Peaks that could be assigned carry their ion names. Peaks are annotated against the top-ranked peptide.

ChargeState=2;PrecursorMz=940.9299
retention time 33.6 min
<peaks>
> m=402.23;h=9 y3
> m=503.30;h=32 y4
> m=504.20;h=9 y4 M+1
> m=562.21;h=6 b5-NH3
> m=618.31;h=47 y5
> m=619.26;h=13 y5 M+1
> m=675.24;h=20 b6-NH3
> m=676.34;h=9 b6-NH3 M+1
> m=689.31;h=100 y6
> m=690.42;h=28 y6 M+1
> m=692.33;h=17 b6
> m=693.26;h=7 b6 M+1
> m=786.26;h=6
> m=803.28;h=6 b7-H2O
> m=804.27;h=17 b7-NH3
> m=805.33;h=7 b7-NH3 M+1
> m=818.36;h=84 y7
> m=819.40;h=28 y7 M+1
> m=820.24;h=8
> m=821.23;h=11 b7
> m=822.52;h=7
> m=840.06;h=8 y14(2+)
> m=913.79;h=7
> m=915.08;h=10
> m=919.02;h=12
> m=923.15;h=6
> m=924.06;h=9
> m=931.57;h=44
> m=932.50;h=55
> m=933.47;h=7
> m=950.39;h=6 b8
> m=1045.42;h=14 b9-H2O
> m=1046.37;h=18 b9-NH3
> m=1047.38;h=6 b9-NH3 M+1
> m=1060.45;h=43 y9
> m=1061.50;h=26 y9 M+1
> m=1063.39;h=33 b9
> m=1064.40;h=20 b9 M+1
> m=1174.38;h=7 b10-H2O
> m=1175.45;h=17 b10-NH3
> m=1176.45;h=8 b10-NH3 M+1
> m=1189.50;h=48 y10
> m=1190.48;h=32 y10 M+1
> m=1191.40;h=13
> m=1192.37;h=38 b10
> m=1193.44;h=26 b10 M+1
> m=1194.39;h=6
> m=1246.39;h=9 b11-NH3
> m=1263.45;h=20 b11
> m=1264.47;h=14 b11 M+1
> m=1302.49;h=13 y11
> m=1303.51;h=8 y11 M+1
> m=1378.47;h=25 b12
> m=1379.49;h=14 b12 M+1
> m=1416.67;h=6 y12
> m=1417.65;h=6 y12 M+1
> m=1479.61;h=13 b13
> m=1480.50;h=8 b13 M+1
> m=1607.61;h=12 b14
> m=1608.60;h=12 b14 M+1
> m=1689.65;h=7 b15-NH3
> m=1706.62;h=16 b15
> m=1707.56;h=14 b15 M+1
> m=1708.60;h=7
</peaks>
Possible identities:
* SDFDNLEELEADTQVR (confident)
PTMs: none
Calculated mass: 1879.8436 Da
Precursor mass error: +0.9 ppm
Backbone bonds with an ion: 13 of 15
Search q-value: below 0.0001
Protein's organism: Eubacterium limosum
Observed mass: 1879.845 Da
Residues the ladder does not order: S1-D2, F3-D4

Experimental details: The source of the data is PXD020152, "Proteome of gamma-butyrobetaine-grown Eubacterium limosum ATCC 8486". Sample organism: Eubacterium limosum. Sample details: strain: ATCC 8486; genome: CP019962.1; material: cells; treatment: gamma-butyrobetaine as growth substrate; dose: 50 mM; medium: defined anaerobic low salt medium. Peptides were generated by digestion with trypsin. Run on Orbitrap Fusion. The fragment scans are low resolution (about ±0.5 m/z).